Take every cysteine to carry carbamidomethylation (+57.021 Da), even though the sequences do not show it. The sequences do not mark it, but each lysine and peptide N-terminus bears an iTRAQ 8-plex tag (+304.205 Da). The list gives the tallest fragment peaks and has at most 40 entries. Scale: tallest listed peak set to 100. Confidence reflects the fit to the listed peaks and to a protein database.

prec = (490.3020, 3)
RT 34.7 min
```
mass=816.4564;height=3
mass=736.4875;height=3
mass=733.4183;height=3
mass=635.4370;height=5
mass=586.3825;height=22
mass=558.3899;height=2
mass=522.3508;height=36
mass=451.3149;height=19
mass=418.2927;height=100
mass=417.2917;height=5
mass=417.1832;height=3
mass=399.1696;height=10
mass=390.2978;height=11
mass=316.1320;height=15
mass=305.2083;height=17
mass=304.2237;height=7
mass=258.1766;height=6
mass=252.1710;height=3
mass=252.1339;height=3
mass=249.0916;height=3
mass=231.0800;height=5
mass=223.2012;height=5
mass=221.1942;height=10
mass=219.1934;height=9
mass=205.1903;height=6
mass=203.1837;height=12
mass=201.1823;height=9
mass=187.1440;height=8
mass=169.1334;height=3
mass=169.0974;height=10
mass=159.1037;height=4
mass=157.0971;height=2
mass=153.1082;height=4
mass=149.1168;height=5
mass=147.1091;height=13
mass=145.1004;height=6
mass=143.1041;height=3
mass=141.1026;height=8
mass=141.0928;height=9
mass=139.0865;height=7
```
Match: IPAM(+15.99)TIAK
Probability: 99%
Modified residues: oxidation on M4
Formula: C52[13C]14H117N15[15N]2O17S
Error: -7.0 ppm
Share of listed intensity explained: 61%
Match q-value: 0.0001
Neutral mass: 1467.884 Da
Order taken from the database: P2-A3
Peak assignments: 141.1026 [int(PA-CO)], 169.0974 [int(PA)], 305.2083 [whole tag], 316.1320 [int(PAM(+15.99))], 390.2978 [a1], 418.2927 [b1], 451.3149 [y1], 522.3508 [y2], 558.3899 [a3], 586.3825 [b3], 635.4370 [y3], 733.4183 [b4], 736.4875 [y4], 816.4564 [b5-H2O]

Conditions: The sample was obtained from Capra hircus. The sample: strain: Anhui white goat; material: ovary; itraq mix: prepubertal and pubertal ovaries. The proteins underwent trypsin digestion. Instrument = Q Exactive HF.